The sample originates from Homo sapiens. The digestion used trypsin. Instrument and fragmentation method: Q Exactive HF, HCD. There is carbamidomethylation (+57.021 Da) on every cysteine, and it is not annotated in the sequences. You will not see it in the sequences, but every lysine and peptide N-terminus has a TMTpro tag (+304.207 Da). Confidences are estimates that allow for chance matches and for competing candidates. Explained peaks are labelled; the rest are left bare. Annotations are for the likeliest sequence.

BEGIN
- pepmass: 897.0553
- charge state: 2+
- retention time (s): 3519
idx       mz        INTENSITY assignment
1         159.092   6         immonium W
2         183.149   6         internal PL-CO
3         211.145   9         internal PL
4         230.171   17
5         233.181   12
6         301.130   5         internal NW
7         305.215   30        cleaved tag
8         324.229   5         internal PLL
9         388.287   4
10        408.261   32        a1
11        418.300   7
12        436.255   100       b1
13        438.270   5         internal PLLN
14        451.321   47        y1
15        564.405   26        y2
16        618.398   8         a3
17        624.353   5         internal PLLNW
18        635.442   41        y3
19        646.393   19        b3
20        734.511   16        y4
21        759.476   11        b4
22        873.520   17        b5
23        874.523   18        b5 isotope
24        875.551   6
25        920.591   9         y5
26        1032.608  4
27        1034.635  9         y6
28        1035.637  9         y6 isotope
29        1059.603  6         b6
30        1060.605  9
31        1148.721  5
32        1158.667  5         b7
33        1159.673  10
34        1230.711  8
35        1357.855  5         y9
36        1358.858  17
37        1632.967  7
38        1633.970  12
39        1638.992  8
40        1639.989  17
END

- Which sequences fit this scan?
  MPLLNWVALK
Certainty: very high
Competing matches: none found

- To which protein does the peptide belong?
  Formin-like protein 1 (FMNL1, O95466), residues 642 to 651.

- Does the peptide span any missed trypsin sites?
  None.

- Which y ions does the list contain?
  y1, y2, y3, y4, y5, y6 and y9.